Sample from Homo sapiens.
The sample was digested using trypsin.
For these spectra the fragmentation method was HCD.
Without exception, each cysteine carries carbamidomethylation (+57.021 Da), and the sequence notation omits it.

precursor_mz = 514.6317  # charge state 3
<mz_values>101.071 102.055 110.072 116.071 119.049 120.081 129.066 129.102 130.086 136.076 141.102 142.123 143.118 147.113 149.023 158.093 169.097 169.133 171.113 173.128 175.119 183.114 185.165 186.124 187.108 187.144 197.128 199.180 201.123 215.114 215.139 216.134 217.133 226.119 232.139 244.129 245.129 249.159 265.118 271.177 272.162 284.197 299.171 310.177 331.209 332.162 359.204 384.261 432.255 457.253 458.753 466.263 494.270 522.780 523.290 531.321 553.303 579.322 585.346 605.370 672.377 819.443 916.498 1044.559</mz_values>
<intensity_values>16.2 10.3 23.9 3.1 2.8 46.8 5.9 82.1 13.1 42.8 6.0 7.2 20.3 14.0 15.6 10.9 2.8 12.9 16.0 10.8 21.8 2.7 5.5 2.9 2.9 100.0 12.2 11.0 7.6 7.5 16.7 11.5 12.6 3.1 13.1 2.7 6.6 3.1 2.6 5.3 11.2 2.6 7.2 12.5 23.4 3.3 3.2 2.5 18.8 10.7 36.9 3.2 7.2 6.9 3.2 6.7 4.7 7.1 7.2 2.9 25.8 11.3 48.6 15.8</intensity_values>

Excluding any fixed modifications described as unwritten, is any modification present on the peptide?
No, nothing to report.

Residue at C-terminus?
R = arginine.

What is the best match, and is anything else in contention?
TIGIIGAPFSKGQPR
Confidence in the match: 99%

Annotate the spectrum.
immonium Q (101.071), immonium F (120.081), int GA (129.066), int AP-CO (141.102), int IG-CO (143.118), y1-NH3 (158.093), int AP (169.097), int IG (171.113), y1 (175.119), int KG (186.124), a2 (187.144), b2-H2O (197.128), b2 (215.139), int SK (216.134), int PF-CO (217.133), int QP (226.119), int PF (245.129), b3 (272.162), int IGI (284.197), int PFS (332.162), y4 (457.253), y8++ (458.753), y9++ (494.270), y10++ (522.780), y11++ (579.322), y5 (585.346), y6 (672.377), y7 (819.443), y8 (916.498), y10 (1044.559)

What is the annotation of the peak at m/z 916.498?
Ion y8 is the peak at m/z 916.498: the last 8 residues (PFSKGQPR), charge 1+.

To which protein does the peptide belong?
Arginase-1 (ARG1, P05089), residues 7 to 21.

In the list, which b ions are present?
b2 and b3.

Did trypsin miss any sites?
1; cleavage was missed after K11.